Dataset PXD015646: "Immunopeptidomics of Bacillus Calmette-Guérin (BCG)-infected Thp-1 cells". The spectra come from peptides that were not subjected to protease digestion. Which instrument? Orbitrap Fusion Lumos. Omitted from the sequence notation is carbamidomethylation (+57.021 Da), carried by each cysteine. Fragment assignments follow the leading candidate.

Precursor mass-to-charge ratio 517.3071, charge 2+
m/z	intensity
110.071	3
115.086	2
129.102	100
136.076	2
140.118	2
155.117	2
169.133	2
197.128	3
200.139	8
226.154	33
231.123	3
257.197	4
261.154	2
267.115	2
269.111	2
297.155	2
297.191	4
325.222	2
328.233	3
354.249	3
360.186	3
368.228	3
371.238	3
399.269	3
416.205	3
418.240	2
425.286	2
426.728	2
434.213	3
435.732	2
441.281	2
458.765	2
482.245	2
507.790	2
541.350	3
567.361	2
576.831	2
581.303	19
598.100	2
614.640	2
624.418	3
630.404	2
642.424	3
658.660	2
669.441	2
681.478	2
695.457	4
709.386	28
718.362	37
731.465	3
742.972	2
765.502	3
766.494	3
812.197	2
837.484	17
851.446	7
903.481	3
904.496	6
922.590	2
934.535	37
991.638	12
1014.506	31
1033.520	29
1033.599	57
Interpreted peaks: {"y2 +SY": 269.111, "y6": 709.386, "y7 +K": 837.484, "y8 +P": 934.535, "b2 +VP": 197.128, "b3 +K": 325.222, "b7": 765.502, "y8-H2O^2": 458.765, "a2": 169.133, "precursor": 1033.599, "Imm-Y": 136.076}
Peptide candidates:
- VPKPKSKSY (tentative, 50%)
Precursor neutral mass: 1032.600 Da